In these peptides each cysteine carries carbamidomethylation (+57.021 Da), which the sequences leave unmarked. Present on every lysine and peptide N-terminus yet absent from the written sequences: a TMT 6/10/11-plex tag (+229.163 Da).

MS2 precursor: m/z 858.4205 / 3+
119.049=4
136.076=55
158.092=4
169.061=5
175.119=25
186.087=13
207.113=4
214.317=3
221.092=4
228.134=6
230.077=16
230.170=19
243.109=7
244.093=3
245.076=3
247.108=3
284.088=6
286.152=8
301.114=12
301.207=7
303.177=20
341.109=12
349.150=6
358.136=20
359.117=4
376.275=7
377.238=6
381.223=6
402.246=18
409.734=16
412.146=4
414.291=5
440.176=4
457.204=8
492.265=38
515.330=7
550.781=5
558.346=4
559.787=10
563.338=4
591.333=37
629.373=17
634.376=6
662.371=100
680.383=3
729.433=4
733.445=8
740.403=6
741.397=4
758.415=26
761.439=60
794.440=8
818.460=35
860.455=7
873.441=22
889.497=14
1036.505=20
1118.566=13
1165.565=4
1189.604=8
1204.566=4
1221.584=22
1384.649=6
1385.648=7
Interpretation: FDVAVGANDAYGQYDENLVQR
Match confidence: secure
Competing matches: -
Formula: C110[13C]4H170N29[15N]O38; Theoretical neutral mass: 2572.2397 Da; Matched intensity: 85%
Fragment ions: 662.371 -> b4+; 761.439 -> b5+; 136.076 -> imm(Y); 492.265 -> b2+; 591.333 -> b3+; 818.460 -> b6+; 758.415 -> y6+; 175.119 -> y1+; 1221.584 -> y10+; 873.441 -> y7+; 1036.505 -> y8+; 358.136 -> internal GAND; 303.177 -> y2+; 230.170 -> intact tag; 402.246 -> y3+; 629.373 -> y5+; 230.077 -> internal ND; 889.497 -> b7+; 186.087 -> internal AN; 1118.566 -> b9+; 301.114 -> internal AND; 341.109 -> internal DEN-H2O; 286.152 -> y2-NH3+; 733.445 -> a5+; 1189.604 -> b10+; 243.109 -> internal GAN; 1385.648 -> y11+ M+1; 515.330 -> y4+; 1384.649 -> y11+; 349.150 -> internal YGQ; 228.134 -> internal NL; 634.376 -> a4+; 377.238 -> b1+; 740.403 -> y6-H2O+; 563.338 -> a3+; 158.092 -> y1-NH3+; 359.117 -> internal DEN; 221.092 -> internal YG; 1204.566 -> y10-NH3+; 245.076 -> internal DE; 244.093 -> internal EN

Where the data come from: Enzyme: trypsin.